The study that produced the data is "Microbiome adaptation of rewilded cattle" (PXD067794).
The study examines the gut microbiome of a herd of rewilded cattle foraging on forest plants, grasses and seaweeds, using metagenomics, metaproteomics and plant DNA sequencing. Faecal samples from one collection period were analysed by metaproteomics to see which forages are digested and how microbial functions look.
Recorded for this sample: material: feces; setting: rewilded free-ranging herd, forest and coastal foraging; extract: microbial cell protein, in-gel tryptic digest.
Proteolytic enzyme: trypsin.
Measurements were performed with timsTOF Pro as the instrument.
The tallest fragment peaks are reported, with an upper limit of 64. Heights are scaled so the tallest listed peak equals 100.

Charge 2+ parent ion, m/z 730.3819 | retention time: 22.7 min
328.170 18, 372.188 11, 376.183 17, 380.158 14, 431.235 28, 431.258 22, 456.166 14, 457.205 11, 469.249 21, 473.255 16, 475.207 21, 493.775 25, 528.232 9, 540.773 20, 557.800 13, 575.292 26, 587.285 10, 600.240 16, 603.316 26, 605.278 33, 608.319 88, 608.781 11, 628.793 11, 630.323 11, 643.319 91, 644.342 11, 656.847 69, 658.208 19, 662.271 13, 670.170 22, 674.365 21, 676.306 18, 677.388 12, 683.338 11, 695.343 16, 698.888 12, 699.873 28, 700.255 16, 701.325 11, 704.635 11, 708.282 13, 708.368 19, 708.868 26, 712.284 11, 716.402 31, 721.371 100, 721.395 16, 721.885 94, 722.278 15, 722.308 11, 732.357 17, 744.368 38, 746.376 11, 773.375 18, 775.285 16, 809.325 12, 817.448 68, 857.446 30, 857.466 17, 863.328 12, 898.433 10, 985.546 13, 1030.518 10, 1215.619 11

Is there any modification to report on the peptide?
None to report.

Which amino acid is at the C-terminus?
Arginine [R].

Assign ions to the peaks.
328.170 [b3-H2O], 431.235 [y3], 457.205 [b4-H2O], 557.800 [y9++], 603.316 [b5], 608.319 [y10++], 643.319 [y5], 656.847 [y11++], 716.402 [b6], 721.371 [precursor-H2O++], 744.368 [y6], 817.448 [b7], 857.446 [y7], 985.546 [y8], 1215.619 [y10]

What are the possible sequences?
FPTEKLTPDQQR (prob. 0.99)